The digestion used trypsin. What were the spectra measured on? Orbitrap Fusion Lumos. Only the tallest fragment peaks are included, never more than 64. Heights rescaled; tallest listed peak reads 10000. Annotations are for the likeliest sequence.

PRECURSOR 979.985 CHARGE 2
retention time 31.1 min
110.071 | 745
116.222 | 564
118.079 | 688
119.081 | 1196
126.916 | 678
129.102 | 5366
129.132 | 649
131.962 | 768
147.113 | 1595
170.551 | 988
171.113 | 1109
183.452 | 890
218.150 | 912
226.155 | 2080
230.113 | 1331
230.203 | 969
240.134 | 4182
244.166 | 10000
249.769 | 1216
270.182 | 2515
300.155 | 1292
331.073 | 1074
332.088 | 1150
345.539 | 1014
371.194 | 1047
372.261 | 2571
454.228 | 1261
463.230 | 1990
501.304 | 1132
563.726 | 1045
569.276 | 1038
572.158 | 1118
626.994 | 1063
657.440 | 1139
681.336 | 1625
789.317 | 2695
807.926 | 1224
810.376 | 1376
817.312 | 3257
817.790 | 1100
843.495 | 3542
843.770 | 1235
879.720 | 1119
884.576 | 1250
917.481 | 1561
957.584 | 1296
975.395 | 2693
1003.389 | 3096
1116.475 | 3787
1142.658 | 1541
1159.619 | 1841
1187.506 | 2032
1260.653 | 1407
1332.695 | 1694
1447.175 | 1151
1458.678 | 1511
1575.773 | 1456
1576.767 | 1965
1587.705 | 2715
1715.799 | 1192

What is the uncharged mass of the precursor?
The neutral mass is 1957.955 Da, from (m/z − 1.00728) × 2.

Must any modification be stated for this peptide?
No modification to report.

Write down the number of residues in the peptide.
The peptide is 17 residues long.

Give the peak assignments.
147.113: y1
244.166: y2
372.261: y3
501.304: y4
843.495: y8
1142.658: y10
807.926: y14++
230.113: b2
817.312: b7
1003.389: b8
1116.475: b9
1187.506: b10
1458.678: b13
1587.705: b14
1715.799: b15
129.102: y1-H2O
226.155: y2-H2O
789.317: a7
975.395: a8
300.155: GIE internal
110.071: imm(H)

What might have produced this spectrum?
TQDGDYHWIATGIEKPK
Assignment confidence: 99%

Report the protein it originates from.
GLPGLI family protein (PIOMA14_I_1177, A0A0S3UJJ8), residues 208 to 224; it is shared, with other genes numbering 4.